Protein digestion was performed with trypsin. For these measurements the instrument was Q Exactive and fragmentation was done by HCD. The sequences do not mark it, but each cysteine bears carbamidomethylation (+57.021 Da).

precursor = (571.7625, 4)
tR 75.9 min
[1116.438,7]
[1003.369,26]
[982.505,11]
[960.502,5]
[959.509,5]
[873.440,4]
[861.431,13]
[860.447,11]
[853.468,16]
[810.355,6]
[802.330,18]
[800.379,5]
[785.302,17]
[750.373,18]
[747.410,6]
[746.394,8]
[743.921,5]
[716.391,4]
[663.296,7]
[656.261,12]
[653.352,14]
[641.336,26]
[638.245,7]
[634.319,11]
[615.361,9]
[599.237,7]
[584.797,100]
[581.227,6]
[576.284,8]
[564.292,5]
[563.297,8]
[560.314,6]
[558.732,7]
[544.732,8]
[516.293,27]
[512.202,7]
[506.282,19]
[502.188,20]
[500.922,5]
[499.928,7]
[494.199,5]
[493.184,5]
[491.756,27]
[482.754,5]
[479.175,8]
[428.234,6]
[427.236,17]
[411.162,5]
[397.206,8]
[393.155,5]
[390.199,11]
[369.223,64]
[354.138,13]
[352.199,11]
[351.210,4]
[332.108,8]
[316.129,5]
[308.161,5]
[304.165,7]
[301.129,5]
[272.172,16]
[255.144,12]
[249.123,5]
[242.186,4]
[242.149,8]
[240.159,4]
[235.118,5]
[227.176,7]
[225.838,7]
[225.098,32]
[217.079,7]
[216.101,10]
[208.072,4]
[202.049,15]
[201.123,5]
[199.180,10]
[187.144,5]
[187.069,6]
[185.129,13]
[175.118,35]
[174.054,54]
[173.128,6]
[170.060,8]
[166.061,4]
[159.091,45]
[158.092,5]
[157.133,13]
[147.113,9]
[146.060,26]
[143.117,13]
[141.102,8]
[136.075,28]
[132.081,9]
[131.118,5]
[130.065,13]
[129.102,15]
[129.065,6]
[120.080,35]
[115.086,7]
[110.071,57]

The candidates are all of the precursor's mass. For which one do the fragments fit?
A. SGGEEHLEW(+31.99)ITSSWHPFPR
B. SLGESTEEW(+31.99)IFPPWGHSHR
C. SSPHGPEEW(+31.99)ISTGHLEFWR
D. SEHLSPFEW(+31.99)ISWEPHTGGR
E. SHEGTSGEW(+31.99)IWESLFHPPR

SHEGTSGEW(+31.99)IWESLFHPPR, candidate E. Ion types: b and y; matched: 4 for A, 2 for B, 1 for C, 3 for D and 24 for E.

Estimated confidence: 90%
Matched peaks: 110.071 (imm. H), 120.080 (imm. F), 158.092 (y1-NH3), 159.091 (imm. W), 173.128 (int SL-CO), 175.118 (y1), 187.069 (int EG), 201.123 (int SL), 217.079 (int ES), 225.098 (b2), 235.118 (int HP), 255.144 (y2-NH3), 272.172 (y2), 316.129 (int WE), 351.210 (y3-H2O), 352.199 (y3-NH3), 354.138 (b3), 369.223 (y3), 390.199 (y9+++), 393.155 (b8++), 411.162 (b4), 427.236 (y7++), 482.754 (y8-H2O++), 491.756 (y8++), 493.184 (b9-H2O++), 494.199 (b5-H2O), 502.188 (b9++), 506.282 (y4), 512.202 (b5), 558.732 (b10++), 576.284 (y9-NH3++), 581.227 (b6-H2O), 584.797 (y9++), 599.237 (b6), 638.245 (b7-H2O), 641.336 (y10++), 653.352 (y5), 656.261 (b7), 750.373 (y11++), 785.302 (b8), 853.468 (y7), 982.505 (y8), 1003.369 (b9)